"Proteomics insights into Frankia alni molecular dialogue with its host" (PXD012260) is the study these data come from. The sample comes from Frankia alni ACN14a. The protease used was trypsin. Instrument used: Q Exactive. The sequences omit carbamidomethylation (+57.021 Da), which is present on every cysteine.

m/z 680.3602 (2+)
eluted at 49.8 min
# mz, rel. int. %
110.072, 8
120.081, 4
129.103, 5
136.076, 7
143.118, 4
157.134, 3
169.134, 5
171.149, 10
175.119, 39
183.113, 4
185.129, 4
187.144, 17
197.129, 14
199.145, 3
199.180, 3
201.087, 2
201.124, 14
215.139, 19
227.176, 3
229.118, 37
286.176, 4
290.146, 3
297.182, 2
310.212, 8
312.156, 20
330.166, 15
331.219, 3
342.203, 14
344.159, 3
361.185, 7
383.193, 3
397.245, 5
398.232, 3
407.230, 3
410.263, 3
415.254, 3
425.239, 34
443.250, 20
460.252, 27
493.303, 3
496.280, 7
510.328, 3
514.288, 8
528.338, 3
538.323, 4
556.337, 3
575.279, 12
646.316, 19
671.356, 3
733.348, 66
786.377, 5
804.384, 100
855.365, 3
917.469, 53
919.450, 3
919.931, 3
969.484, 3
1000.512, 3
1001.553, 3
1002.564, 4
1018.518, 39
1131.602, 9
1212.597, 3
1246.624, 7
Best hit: IDLTLASADVADR, 99%
Modified residues: none
Chemical formula: C57H98N16O22
Calculated monoisotopic mass: 1358.7042 Da
Precursor error: +1.2 ppm
Matched intensity: 83%
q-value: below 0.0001
From protein: Exodeoxyribonuclease III (FRAAL1883, Q0RPJ8)
Species: Frankia alni
Precursor neutral mass: 1358.706 Da
Assigned peaks: int(LA-CO) 157.134, y1 175.119, int(LA) 185.129, int(LT-CO) 187.144, int(LT-H2O) 197.129, a2 201.124, int(LT) 215.139, b2 229.118, int(TLA) 286.176, y2 290.146, int(DLT-H2O) 312.156, int(DLT) 330.166, b3 342.203, y3-NH3 344.159, y3 361.185, a4 415.254, b4-H2O 425.239, b4 443.250, y4 460.252, a5 528.338, b5-H2O 538.323, b5 556.337, y5 575.279, y6 646.316, parent-H2O++ 671.356, y7 733.348, y8-H2O 786.377, y8 804.384, y9 917.469, y10-H2O 1000.512, y10 1018.518, y11 1131.602, y12 1246.624